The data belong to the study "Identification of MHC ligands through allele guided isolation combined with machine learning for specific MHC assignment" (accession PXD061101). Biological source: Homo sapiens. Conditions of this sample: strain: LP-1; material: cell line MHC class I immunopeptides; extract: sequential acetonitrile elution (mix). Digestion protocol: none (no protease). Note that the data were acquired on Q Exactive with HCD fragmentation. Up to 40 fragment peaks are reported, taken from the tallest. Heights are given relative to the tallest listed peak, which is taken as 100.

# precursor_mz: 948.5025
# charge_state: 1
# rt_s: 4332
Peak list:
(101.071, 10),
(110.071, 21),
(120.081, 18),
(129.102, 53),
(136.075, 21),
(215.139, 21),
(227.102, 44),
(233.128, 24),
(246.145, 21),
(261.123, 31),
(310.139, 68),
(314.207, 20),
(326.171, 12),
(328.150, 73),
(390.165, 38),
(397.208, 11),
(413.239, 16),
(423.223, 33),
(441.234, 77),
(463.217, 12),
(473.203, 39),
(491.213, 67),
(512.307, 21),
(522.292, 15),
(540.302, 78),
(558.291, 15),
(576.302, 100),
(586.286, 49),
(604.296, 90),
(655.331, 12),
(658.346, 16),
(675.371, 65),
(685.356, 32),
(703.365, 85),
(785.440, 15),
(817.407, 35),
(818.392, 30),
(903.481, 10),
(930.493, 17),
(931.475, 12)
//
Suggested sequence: YPETLVNL
How sure: 99%
Modified residues: none | Precursor error: -1.2 ppm | Share of listed intensity explained: 79% | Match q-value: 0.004 | From protein: Coatomer subunit epsilon (COPE, O14579) | Location: 249-256 | Taxon: Homo sapiens | Precursor neutral mass: 947.495 Da
Annotation:
246.145 → y2
785.440 → y7
261.123 → b2
390.165 → b3
491.213 → b4
604.296 → b5
703.365 → b6
817.407 → b7
473.203 → b4-H2O
586.286 → b5-H2O
685.356 → b6-H2O
233.128 → a2
463.217 → a4
576.302 → a5
675.371 → a6
930.493 → parent-H2O
931.475 → parent-NH3
215.139 → internal TL
227.102 → internal PE
310.139 → internal PET-H2O
314.207 → internal TLV
328.150 → internal PET
441.234 → internal PETL
540.302 → internal PETLV
136.075 → immonium Y